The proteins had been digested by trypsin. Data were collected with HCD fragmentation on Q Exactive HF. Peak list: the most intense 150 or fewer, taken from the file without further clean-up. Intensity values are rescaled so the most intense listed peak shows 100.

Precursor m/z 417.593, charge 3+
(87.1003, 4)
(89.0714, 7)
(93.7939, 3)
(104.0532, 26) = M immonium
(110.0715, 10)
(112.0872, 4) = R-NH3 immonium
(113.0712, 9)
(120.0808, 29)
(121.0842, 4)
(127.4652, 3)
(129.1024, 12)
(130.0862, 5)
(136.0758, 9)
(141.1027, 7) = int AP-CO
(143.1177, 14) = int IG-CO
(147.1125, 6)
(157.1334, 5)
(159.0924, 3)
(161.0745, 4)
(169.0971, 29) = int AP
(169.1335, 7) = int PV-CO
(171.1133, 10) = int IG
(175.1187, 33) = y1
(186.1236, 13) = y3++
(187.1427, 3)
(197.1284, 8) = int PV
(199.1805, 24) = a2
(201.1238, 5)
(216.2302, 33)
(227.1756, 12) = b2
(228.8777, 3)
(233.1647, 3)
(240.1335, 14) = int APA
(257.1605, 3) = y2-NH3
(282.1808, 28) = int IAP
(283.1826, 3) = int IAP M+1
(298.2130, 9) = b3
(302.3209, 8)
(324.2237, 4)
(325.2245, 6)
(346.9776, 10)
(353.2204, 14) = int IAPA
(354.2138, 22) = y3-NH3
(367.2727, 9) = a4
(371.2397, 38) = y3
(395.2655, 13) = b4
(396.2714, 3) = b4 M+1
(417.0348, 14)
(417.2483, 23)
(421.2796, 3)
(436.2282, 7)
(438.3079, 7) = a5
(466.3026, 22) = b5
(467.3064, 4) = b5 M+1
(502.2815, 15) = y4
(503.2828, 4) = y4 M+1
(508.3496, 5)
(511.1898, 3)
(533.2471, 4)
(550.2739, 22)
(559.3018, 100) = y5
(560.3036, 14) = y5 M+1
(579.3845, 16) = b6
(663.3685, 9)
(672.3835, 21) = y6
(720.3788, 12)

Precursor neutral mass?
1249.757 Da, obtained as 3 × (m/z − 1.00728).

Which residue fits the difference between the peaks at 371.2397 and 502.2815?
They sit 131.0418 apart, and that matches methionine (M) (residue mass 131.0405).

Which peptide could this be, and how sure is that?
IIAPALIGMPVR
Certainty: 99%

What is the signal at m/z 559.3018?
Identity of m/z 559.3018: y5 - the last 5 residues (GMPVR), charge 1+.

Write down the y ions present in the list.
y1, y3, y4, y5 and y6.

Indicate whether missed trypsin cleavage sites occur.
Missed cleavages: none.

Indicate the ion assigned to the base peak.
Ion: y5. m/z: 559.3018. Corresponds to the last 5 residues (GMPVR), charge 1+.